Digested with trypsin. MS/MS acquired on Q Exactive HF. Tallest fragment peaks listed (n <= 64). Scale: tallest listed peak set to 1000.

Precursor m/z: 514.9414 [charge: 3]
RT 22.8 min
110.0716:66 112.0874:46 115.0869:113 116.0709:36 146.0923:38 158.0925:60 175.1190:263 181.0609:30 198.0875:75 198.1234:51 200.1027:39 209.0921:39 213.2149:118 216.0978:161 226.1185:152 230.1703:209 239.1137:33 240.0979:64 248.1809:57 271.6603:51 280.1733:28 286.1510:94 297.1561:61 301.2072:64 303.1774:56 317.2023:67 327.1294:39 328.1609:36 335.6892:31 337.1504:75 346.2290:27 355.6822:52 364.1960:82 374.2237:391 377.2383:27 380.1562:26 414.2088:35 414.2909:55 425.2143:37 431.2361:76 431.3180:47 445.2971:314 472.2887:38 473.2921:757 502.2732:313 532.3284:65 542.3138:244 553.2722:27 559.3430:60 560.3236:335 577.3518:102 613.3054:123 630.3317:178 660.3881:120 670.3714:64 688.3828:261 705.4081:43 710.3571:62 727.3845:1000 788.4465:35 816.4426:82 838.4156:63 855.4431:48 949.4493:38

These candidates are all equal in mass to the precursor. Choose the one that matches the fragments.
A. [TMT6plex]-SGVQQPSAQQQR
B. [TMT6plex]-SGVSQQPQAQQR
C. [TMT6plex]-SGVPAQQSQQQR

Answer: B, [TMT6plex]-SGVSQQPQAQQR. How many b and y ions match? 7 for A, 14 for B and 6 for C.

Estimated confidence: 99%
Interpreted peaks: y1 +R = 175.1190 | y2 +Q = 303.1774 | y3 +Q = 431.2361 | y4 +A = 502.2732 | y5 +Q = 630.3317 | y6 +P = 727.3845 | y6++ = 364.1960 | y7 +Q = 855.4431 | b1 +[TMT6plex]-S = 317.2023 | b2 +G = 374.2237 | b3 +V = 473.2921 | b4 +S = 560.3236 | b5 +Q = 688.3828 | b6 +Q = 816.4426 | y1-NH3 = 158.0925 | y2-NH3 = 286.1510 | y3-NH3 = 414.2088 | y5-NH3 = 613.3054 | y6-NH3 = 710.3571 | y6-NH3++ = 355.6822 | y7-NH3 = 838.4156 | b4-H2O = 542.3138 | b5-H2O = 670.3714 | a2 = 346.2290 | a3 = 445.2971 | a4 = 532.3284 | a5 = 660.3881 | a6 = 788.4465 | int. SQ-H2O = 198.0875 | int. QP-CO = 198.1234 | int. QA = 200.1027 | int. SQ = 216.0978 | int. QP = 226.1185 | int. PQA = 297.1561 | int. QAQ = 328.1609 | int. QPQA = 425.2143 | int. PQAQQ = 553.2722 | imm R-NH3 = 112.0874 | cleaved tag = 230.1703